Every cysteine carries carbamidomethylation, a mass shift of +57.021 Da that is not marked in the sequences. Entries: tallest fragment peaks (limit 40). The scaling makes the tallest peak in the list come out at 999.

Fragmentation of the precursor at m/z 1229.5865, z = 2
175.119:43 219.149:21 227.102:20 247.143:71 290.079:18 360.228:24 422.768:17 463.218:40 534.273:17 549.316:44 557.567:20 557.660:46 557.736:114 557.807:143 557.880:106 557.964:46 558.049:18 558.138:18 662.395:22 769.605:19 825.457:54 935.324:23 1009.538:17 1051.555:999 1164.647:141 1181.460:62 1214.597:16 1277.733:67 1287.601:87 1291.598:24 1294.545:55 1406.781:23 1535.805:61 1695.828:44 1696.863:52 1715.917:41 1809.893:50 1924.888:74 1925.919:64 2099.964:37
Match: (carb)-VFIMDNCEELIPEYLNFIR, 90%
Calculated monoisotopic mass: 2457.1709 Da
Assignments: 175.119 [y1] | 549.316 [y4] | 662.395 [y5] | 825.457 [y6] | 1051.555 [y8] | 1164.647 [y9] | 1277.733 [y10] | 1406.781 [y11] | 1535.805 [y12] | 1695.828 [y13] | 1809.893 [y14] | 1924.888 [y15] | 534.273 [b4] | 1181.460 [b9] | 1294.545 [b10] | 227.102 [int PE] | 290.079 [int CE]

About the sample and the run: The biological source of the sample is Homo sapiens. Proteolysis was carried out with trypsin. Which fragmentation method? HCD.